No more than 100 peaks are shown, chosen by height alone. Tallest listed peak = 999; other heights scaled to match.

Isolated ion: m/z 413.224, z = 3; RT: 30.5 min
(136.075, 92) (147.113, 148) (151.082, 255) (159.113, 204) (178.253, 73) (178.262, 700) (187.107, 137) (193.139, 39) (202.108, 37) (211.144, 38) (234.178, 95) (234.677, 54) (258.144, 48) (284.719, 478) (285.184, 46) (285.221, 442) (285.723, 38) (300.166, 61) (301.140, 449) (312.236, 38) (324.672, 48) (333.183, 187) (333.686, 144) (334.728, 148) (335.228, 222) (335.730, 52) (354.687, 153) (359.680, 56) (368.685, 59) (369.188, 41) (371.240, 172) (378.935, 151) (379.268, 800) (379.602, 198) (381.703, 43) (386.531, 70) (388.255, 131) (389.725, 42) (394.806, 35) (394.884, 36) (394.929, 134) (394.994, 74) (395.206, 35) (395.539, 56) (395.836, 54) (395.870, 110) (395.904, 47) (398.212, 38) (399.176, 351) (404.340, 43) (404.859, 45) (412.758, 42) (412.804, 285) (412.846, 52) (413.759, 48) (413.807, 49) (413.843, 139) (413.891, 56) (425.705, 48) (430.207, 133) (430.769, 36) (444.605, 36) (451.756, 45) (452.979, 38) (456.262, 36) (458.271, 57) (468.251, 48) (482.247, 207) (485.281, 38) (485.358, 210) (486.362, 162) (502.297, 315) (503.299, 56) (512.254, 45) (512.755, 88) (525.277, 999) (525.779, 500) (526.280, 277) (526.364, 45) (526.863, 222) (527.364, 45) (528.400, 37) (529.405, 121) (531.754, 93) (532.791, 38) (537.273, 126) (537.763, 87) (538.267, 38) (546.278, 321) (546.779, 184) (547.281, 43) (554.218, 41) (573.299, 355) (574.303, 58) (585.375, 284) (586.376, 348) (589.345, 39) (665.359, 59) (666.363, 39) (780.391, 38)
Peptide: RTLSDYNIQK
Confidence: confident
Matched intensity: 23%; Bond coverage: 7 of 9; Neutral mass: 1236.650 Da
Peaks accounted for: 136.075 -> Imm-Y, 147.113 -> y1, 258.144 -> y2-NH3, 324.672 -> y5-NH3^2, 333.183 -> y5^2, 333.686 -> y5^2 isotope, 359.680 -> b6-H2O^2, 368.685 -> b6^2, 369.188 -> b6^2 isotope, 371.240 -> b3, 388.255 -> y3, 425.705 -> b7^2, 458.271 -> b4, 482.247 -> b8^2, 502.297 -> y4, 503.299 -> y4 isotope, 537.273 -> b9-H2O^2, 537.763 -> b9-NH3^2, 538.267 -> b9-NH3^2 isotope, 546.278 -> b9^2, 546.779 -> b9^2 isotope, 547.281 -> b9^2 2nd isotope, 573.299 -> b5, 574.303 -> b5 isotope, 665.359 -> y5, 666.363 -> y5 isotope, 780.391 -> y6

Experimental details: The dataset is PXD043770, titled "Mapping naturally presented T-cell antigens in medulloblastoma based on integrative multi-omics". Sample source (organism): Homo sapiens. Protease digestion: not performed. The instrument was Orbitrap Fusion Lumos, and the fragmentation method was CID.